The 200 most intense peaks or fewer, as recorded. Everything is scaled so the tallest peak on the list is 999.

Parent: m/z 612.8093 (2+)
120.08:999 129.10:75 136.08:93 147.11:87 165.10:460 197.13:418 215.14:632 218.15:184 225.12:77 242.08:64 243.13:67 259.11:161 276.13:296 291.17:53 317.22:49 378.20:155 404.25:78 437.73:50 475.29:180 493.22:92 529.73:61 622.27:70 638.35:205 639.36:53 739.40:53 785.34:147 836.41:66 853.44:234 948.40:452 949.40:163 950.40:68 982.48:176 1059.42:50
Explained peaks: y1-H2O (129.10); imm Y (136.08); y1 (147.11); a2 (215.14); y2 (218.15); b2-H2O (225.12); b2 (243.13); y3 (317.22); y4 (404.25); y5 (475.29); y6 (638.35); y6 isotope (639.36); y7 (739.40); y8-NH3 (836.41); y8 (853.44); y9 (982.48)
Interpretation: EIENTYASVAK [confident, 99%]
PTMs: none
Monoisotopic mass: 1223.6034 Da
Error: +0.5 ppm
Share of listed intensity explained: 38%
Cleavages seen: 9 of 10
Protein's organism: Canis lupus
Residues whose order the peaks leave open: E1-I2
Likely co-fragmented peptide: FQYYEDSSGK (2+, m/z 612.26): b2 (276.13); y3 (291.17); y4 (378.20); y5 (493.22); y6 (622.27); y8 (948.40)

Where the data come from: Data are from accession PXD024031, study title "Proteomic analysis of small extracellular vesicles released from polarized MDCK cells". Source species: Canis lupus familiaris. Serum-free media cleared by stepwise centrifugation and 0.22 µm filtration; sEVs pelleted by ultracentrifugation (P100); TCA precipitation; DTT/iodoacetic acid; trypsin; SCX and C18 tip cleanup; EASY-nLC 1200 with Q Exactive Plus, data-dependent MS/MS. Experimental condition: strain: MDCK; material: small extracellular vesicles (100,000 g pellet) from conditioned medium; medium: culture medium without fetal bovine serum. The digestion used trypsin.